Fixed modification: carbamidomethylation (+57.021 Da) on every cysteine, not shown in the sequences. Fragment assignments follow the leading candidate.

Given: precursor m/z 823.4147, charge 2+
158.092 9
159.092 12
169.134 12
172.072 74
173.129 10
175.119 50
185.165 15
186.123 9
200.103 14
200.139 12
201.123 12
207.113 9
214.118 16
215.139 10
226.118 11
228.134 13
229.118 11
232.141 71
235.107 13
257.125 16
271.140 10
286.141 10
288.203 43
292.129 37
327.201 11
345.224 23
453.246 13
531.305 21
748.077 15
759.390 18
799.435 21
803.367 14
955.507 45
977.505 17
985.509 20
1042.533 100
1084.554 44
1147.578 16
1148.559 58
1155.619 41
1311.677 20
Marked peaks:
175.119: y1
232.141: y2
345.224: y3
531.305: y4
759.390: y6
1148.559: y9
172.072: b2
271.140: b3
158.092: y1-17
955.507: y8-64
1084.554: y9-64
1311.677: y11-64
327.201: int(VNL)
159.092: Imm-W
ID: GNVNLEM[Oxidation]LNNWIGR [90%]
PTMs: oxidation on M7
Precursor mass error: +6.5 ppm
Cleavages seen: 8 of 13
Residues whose order the peaks leave open: G1-N2, N4-L5, E6-L8

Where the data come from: Recorded for this sample: organism: Thalassiosira pseudonana; strain: CCMP1335; material: whole cells; treatment: cobalt added (no zinc); time: log phase; medium: EDTA-buffered trace metal seawater medium. Digested with trypsin. The data come from Q Exactive.